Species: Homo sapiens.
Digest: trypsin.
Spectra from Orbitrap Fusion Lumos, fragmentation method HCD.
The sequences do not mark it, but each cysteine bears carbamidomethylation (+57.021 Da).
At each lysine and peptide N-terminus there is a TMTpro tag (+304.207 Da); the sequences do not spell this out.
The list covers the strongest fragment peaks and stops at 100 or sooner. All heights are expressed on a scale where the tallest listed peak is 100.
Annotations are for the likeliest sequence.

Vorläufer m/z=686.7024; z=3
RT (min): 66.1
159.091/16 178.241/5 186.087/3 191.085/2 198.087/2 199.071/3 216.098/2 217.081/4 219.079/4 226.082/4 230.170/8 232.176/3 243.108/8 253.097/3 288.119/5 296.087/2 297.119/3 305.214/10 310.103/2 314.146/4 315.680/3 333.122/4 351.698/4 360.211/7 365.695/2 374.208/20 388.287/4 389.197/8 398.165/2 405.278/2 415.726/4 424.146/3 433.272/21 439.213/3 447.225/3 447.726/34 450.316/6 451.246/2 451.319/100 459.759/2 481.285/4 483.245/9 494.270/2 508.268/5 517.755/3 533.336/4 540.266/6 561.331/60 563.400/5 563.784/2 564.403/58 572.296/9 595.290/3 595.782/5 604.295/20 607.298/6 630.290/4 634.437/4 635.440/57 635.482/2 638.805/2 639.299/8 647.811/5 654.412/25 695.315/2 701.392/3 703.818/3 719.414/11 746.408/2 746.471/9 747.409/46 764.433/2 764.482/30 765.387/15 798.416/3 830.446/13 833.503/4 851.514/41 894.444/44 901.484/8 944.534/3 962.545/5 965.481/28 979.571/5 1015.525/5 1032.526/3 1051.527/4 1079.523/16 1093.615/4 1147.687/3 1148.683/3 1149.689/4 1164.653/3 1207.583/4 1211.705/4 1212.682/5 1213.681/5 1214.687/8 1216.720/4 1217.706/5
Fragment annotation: 451.319 (y1 +K) | 564.403 (y2 +L) | 635.440 (y3 +A) | 764.482 (y4 +E) | 851.514 (y5 +S) | 979.571 (y6 +Q) | 1093.615 (y7 +N) | 1164.653 (y8 +A) | 433.272 (b1 +Q) | 561.331 (b2 +Q) | 747.409 (b3 +W) | 894.444 (b4 +M(+15.99)) | 965.481 (b5 +A) | 1079.523 (b6 +N) | 1207.583 (b7 +Q) | 746.471 (y4-18) | 833.503 (y5-18) | 962.545 (y6-17) | 481.285 (y6-18^2) | 830.446 (b4-64) | 901.484 (b5-64) | 1015.525 (b6-64) | 405.278 (a1) | 533.336 (a2) | 719.414 (a3) | 1051.527 (a6) | 186.087 (internal AN) | 191.085 (internal M(+15.99)A-28) | 198.087 (internal QS-18) | 199.071 (internal SE-18) | 216.098 (internal QS) | 217.081 (internal SE) | 219.079 (internal M(+15.99)A) | 243.108 (internal NQ) | 288.119 (internal SEA) | 314.146 (internal ANQ) | 333.122 (internal M(+15.99)AN) | 159.091 (imm. W) | 305.214 (intact tag)
Proposed sequence: QQWM(+15.99)ANQSEALK
Confidence in the match: 0.99
Mods: oxidation on M4 | Matched intensity: 66% | Precursor neutral mass: 2057.085 Da | Order taken from the database: none